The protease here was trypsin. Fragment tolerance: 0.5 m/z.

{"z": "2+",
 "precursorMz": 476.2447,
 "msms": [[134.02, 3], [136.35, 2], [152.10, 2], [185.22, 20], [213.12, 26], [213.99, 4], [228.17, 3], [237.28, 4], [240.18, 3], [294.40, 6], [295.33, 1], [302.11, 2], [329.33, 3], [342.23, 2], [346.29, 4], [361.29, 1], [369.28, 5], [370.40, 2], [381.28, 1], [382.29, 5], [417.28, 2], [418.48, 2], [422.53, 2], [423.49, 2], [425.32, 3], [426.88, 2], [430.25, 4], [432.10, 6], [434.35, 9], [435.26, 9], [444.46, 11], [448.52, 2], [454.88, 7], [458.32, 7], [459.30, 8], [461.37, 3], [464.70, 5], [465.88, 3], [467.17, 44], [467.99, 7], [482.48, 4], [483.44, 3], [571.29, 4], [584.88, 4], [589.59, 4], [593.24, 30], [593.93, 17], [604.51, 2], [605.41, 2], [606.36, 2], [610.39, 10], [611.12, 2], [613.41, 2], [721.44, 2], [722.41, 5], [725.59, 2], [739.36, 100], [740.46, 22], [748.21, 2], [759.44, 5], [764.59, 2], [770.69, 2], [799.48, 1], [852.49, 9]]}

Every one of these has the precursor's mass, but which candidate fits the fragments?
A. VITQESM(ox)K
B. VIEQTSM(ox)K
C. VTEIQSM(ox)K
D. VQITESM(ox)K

Option B: VIEQTSM(ox)K. Totals of matched b and y ions: 8 for A, 11 for B, 5 for C and 7 for D.

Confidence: 99%
Assignments:
- 381.28: y3 +SM(ox)K
- 610.39: y5 +QT
- 739.36: y6 +E
- 852.49: y7 +I
- 426.88: y7++
- 213.12: b2 +VI
- 571.29: b5 +EQT
- 593.24: y5-NH3
- 721.44: y6-H2O
- 722.41: y6-NH3
- 185.22: a2
- 467.17: precursor-H2O++
- 740.46: y6 isotope